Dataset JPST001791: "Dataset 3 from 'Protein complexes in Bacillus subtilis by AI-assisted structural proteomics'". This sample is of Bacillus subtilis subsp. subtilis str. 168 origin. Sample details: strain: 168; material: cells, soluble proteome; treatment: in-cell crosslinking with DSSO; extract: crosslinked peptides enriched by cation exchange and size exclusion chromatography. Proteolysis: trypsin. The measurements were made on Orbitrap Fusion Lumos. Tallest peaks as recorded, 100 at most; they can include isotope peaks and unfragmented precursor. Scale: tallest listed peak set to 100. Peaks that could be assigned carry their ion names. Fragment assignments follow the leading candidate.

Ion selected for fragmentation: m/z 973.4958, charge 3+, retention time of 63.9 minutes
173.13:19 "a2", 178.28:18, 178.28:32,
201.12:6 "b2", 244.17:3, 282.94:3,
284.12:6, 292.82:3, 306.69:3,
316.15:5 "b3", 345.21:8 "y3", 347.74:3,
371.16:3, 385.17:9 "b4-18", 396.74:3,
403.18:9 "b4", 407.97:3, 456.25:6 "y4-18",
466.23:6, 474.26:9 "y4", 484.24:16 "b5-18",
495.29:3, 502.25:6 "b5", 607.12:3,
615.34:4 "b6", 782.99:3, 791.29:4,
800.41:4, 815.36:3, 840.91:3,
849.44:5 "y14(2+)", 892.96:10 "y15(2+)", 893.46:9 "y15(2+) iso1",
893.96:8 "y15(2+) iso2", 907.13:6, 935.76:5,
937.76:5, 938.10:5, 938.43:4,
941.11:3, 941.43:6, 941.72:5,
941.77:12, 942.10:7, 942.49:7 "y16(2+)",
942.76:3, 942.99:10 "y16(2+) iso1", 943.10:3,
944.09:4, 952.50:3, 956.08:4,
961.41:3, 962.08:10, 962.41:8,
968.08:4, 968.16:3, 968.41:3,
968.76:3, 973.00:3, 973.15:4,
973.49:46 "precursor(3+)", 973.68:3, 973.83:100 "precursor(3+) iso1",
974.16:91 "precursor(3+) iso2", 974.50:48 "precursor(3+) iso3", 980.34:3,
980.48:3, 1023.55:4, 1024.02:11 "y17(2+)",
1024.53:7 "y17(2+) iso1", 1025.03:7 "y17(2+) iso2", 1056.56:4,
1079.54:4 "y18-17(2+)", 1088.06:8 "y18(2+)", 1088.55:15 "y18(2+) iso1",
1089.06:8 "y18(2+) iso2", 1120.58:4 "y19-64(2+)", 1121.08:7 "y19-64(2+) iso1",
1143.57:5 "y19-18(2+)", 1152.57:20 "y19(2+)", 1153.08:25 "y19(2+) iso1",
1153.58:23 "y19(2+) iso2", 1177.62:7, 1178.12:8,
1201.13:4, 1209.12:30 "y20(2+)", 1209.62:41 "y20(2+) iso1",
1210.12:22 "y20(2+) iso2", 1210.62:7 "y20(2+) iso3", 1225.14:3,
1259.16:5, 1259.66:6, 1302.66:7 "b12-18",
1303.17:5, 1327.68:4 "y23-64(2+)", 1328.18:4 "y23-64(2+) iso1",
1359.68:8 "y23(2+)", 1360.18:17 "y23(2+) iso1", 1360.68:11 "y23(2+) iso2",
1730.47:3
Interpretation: SIDSVIEQYVSVVRPM(ox)HNQFVEPTK
Estimated confidence: 99%
Close rivals: nothing close
Mods: oxidation on M16
Chemical formula: C129H204N34O41S
Error: +0.4 ppm
Intensity explained: 72%
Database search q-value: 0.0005
Protein: Uridine kinase (udk, O32033)
Protein positions: 153-177
Species: Bacillus subtilis